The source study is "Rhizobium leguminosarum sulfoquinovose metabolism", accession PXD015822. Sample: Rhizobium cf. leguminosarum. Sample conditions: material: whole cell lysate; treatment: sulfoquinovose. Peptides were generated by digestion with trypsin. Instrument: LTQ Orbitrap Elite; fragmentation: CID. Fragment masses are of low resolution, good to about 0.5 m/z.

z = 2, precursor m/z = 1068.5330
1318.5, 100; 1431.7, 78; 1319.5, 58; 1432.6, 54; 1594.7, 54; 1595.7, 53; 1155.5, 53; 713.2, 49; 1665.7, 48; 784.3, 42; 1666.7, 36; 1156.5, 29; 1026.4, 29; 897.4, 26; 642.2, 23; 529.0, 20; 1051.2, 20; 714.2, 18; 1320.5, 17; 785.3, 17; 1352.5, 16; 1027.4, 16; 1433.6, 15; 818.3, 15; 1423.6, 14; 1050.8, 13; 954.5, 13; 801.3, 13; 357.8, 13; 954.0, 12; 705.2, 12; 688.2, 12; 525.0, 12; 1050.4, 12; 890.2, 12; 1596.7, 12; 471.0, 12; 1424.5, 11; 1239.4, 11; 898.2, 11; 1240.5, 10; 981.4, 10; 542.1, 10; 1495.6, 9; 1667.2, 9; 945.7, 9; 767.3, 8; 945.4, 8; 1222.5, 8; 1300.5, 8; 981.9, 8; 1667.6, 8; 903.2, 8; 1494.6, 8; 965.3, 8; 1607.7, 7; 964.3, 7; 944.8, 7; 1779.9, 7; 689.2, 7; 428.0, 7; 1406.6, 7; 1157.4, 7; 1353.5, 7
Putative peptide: NDQLAYLYEELAALTGSHK (confident, 99%)
Mods: none
Monoisotopic mass: 2135.0535 Da
Error: -1.0 ppm
Matched intensity: 84%
Bonds covered: 13 of 18
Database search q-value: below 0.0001
Residues whose order the peaks leave open: N1-D2, Q3-L4, G16-K19
Peaks accounted for:
428.0  y_4
471.0  b_4
525.0  b_5-NH3
529.0  y_5
542.1  b_5
642.2  y_6
688.2  b_6-NH3
689.2  b_6-NH3 isotope
705.2  b_6
713.2  y_7
714.2  y_7 isotope
767.3  y_8-NH3
784.3  y_8
785.3  y_8 isotope
801.3  b_7-NH3
818.3  b_7
897.4  y_9
898.2  y_9 isotope
944.8  y_17-H2O^2+
954.0  y_17^2+
964.3  b_8-NH3
981.4  b_8
1026.4  y_10
1027.4  y_10 isotope
1155.5  y_11
1156.5  y_11 isotope
1222.5  b_10-NH3
1239.4  b_10
1240.5  b_10 isotope
1300.5  y_12-H2O
1318.5  y_12
1319.5  y_12 isotope
1352.5  b_11
1353.5  b_11 isotope
1406.6  b_12-NH3
1423.6  b_12
1424.5  b_12 isotope
1431.7  y_13
1432.6  y_13 isotope
1494.6  b_13
1594.7  y_14
1595.7  y_14 isotope
1607.7  b_14
1665.7  y_15
1666.7  y_15 isotope